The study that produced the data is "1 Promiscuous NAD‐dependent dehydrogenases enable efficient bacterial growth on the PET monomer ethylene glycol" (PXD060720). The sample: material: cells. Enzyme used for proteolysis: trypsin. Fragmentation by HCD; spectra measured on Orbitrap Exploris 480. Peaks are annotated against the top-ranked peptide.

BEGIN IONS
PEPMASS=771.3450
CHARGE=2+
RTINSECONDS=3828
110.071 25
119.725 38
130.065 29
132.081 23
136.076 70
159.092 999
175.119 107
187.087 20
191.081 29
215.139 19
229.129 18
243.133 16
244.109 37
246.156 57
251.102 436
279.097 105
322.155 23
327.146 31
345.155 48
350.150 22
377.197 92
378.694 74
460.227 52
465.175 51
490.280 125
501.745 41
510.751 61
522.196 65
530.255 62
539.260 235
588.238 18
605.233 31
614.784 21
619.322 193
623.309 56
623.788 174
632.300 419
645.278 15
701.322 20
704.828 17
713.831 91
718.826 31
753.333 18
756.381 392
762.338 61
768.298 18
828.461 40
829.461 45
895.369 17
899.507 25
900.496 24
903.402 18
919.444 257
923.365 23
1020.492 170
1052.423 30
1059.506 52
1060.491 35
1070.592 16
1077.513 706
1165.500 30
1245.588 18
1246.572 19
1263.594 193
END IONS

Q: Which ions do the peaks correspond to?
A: y1 +R (175.119) | y2 +A (246.156) | y3 +M (377.197) | y4 +L (490.280) | y5 +E (619.322) | y6 +H (756.381) | y6(2+) (378.694) | y7 +Y (919.444) | y7(2+) (460.227) | y8 +T (1020.492) | y8(2+) (510.751) | y9 +G (1077.513) | y9(2+) (539.260) | y10 +W (1263.594) | y10(2+) (632.300) | y11(2+) +Y (713.831) | b2 +DY (279.097) | b3 +W (465.175) | b4 +G (522.196) | b7 +TYH (923.365) | b9 +EL (1165.500) | y2-17 (229.129) | y8-18(2+) (501.745) | y9-18 (1059.506) | y9-17 (1060.491) | y9-18(2+) (530.255) | y10-18 (1245.588) | y10-17 (1246.572) | y10-17(2+) (623.788) | y11-18(2+) (704.828) | b5-18 (605.233) | b6-18 (768.298) | a2 (251.102) | a7 (895.369) | p-18(2+) (762.338) | int(EL-28) (215.139) | int(EL) (243.133) | int(WG) (244.109) | int(YW-28) (322.155) | int(WGT-18) (327.146) | int(WGT) (345.155) | int(YW) (350.150) | H immonium (110.071) | Y immonium (136.076) | W immonium (159.092)

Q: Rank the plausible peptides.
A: DYWGTYHELMAR (0.99)